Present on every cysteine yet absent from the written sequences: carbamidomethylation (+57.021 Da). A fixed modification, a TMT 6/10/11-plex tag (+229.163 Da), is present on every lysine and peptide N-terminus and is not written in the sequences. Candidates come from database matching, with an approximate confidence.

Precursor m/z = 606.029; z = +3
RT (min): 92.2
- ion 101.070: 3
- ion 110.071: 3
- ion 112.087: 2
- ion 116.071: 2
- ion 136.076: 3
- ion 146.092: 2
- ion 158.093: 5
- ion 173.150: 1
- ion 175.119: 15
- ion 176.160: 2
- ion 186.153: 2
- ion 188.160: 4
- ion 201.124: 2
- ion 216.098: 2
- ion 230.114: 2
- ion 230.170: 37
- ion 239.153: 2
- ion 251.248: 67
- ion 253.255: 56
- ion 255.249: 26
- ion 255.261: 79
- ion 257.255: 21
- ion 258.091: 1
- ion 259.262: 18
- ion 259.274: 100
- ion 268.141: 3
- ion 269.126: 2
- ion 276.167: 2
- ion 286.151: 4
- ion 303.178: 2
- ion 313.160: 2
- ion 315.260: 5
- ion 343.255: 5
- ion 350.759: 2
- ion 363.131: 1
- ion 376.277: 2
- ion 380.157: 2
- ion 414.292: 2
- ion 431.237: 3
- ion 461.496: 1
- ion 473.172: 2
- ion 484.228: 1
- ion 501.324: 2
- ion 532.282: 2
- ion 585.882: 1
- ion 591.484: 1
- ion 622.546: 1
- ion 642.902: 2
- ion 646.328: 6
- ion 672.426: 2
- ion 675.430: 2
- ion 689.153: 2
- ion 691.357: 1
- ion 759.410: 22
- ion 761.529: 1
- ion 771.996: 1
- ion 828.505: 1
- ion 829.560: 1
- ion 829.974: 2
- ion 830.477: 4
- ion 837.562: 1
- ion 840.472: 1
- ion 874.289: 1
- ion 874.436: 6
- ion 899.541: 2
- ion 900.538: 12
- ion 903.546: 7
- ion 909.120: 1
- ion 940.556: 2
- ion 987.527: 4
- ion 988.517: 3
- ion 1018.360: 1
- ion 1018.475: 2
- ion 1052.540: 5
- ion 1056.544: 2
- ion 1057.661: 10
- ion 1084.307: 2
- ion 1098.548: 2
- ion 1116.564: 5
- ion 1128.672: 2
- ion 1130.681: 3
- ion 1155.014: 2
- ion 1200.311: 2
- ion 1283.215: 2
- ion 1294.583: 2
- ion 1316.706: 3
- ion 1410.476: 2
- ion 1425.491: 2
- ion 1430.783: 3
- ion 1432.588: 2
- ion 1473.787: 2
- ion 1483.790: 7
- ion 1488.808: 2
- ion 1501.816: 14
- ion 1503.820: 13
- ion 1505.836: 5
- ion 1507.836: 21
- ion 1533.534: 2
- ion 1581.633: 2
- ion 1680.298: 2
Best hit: LKELDINTQQR, probability 90%
Mods: only the fixed ones
Formula: C73[13C]8H140N20[15N]2O24
Intensity explained: 20%
Bond coverage: 10 of 10
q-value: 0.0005
Species: Mytilus galloprovincialis
Marked peaks: 175.119: y1, 303.178: y2, 431.237: y3, 532.282: y4, 646.328: y5, 759.410: y6, 874.436: y7, 987.527: y8, 1116.564: y9, 343.255: b1, 350.759: b2 2+, 829.560: b3, 1057.661: b5, 585.882: b6 2+, 642.902: b7 2+, 158.093: y1-NH3, 286.151: y2-NH3, 1098.548: y9-H2O, 315.260: a1, 101.070: Q immonium, 112.087: R-NH3 immonium, 230.170: tag ion

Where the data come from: Organism(s): Mytilus galloprovincialis. Mediterranean mussels were challenged with waterborne Vibrio splendidus for 24 hours and hemolymph proteomes were compared with unchallenged controls. Hemocytes and serum were analysed separately, each as a TMT 10-plex of 5 control and 5 infected pools, fractionated into 8 high-pH fractions. Sample conditions: run type: fraction series; material: hemocytes; tmt mix: 5 control and 5 Vibrio splendidus infected pools; fraction: high pH fraction 6. For digestion, trypsin was used. The mass spectrometer was LTQ Orbitrap Elite.